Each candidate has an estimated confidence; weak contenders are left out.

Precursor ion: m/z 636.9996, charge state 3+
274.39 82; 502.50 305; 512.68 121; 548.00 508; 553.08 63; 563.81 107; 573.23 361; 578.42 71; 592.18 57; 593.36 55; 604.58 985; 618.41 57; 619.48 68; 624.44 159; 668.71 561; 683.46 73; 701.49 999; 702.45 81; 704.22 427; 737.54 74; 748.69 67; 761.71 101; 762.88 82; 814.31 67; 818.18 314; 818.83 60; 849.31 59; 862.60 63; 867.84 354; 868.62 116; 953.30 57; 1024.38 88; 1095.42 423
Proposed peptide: [Acetyl]-MELATHDLAALGAADLVR (98%)
Elemental formula: C82H137N23O27S
Calculated mass: 1907.9775 Da
Explained intensity: 86%
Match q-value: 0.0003
Order not fixed by the main ion series: M1-L8, G12-A13
Fragment matches: y2+ at 274.39; y4+ at 502.50; b9++ at 512.68; b10++ at 548.00; y5+ at 573.23; b11++ at 604.58; b12-H2O++ at 624.44; b13++ at 668.71; y7-H2O+ at 683.46; y7+ at 701.49; y7+ isotope at 702.45; b14++ at 704.22; b15++ at 761.71; y8+ at 814.31; b16++ at 818.18; b17++ at 867.84; b8+ at 953.30; b9+ at 1024.38; b10+ at 1095.42

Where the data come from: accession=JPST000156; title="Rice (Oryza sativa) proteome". Sample from Oryza sativa. Experimental condition: material: undifferentiated cultured cells; extract: tryptic digest. The sample was digested using trypsin. The experiment used LTQ Orbitrap as its mass spectrometer. Fragment m/z values are accurate only to about 0.5.